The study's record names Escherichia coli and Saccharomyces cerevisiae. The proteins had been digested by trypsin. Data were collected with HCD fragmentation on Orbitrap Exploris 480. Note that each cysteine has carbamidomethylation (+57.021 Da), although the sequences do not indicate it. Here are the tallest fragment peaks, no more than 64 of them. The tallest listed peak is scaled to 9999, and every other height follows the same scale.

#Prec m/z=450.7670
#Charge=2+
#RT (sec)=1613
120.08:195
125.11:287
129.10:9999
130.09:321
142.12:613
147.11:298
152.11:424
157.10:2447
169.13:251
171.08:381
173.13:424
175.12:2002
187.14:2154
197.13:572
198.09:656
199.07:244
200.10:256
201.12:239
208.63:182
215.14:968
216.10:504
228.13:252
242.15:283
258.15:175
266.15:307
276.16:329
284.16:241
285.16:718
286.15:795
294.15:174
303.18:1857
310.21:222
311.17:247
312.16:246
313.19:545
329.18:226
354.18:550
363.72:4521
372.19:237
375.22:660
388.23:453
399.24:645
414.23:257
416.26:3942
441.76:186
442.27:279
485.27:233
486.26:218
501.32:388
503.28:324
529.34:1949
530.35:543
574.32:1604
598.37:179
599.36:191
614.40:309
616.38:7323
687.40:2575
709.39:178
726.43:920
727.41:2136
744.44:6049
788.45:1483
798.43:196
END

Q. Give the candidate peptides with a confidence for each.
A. GVQSILQR (near certain)

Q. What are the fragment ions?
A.
129.10  a2
616.38  y5
744.44  y6
363.72  y6-H2O²⁺
416.26  y3
157.10  b2
727.41  y6-NH3
175.12  y1
529.34  y4
303.18  y2
286.15  y2-NH3
285.16  b3
198.09  int(QS-H2O)
399.24  y3-NH3
354.18  b4-H2O
216.10  int(QS)
173.13  int(SI-CO)
242.15  int(LQ)
442.27  int(QSIL)
228.13  int(VQ)
311.17  int(QSI-H2O)
201.12  int(SI)
372.19  b4
485.27  b5
329.18  int(QSI)
441.76  prec-H2O²⁺
598.37  y5-H2O
709.39  b7-NH3

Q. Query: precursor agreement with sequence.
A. Calc. m/z 450.7667, error +0.6 ppm.

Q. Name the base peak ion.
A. Assignment for m/z 129.10: a2, i.e. the first 2 residues (GV), charge 1+, minus CO.

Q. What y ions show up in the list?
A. y1, y2, y3, y4, y5 and y6.

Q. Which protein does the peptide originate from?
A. ATP synthase subunit beta (atpD, P0ABB6, Escherichia coli), residues 360 to 367.